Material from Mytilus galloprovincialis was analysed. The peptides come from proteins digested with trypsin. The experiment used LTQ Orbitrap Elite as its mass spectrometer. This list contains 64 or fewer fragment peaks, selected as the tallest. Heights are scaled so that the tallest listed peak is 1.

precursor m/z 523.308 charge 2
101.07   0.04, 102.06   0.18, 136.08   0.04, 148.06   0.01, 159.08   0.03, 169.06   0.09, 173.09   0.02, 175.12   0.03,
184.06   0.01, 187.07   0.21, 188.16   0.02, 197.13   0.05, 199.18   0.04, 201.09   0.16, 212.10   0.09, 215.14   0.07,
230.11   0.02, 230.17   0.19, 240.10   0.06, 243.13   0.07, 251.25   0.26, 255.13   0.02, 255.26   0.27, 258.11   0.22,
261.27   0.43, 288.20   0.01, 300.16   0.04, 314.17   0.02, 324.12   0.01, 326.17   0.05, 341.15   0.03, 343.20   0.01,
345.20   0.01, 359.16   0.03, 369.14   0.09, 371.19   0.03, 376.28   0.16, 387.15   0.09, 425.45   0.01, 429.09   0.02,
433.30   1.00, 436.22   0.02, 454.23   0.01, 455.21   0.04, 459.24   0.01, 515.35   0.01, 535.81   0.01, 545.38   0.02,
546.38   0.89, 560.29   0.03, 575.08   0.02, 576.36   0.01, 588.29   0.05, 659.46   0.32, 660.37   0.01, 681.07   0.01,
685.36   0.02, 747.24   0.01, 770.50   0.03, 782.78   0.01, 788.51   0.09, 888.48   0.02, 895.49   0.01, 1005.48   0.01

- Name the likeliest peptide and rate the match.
  - EGAELLGK(+229.16) (confident, 99%)

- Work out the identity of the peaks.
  [(376.28, "y1"), (433.30, "y2"), (546.38, "y3"), (659.46, "y4"), (788.51, "y5"), (187.07, "b2"), (258.11, "b3"), (387.15, "b4"), (770.50, "y5-H2O"), (169.06, "b2-H2O"), (240.10, "b3-H2O"), (369.14, "b4-H2O"), (102.06, "a1"), (159.08, "a2"), (230.11, "a3"), (359.16, "a4"), (173.09, "int(AE-CO)"), (201.09, "int(AE)"), (215.14, "int(EL-CO)"), (243.13, "int(EL)"), (314.17, "int(AEL)"), (371.19, "int(GAEL)"), (230.17, "intact tag")]

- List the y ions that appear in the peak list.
  y1, y2, y3, y4 and y5.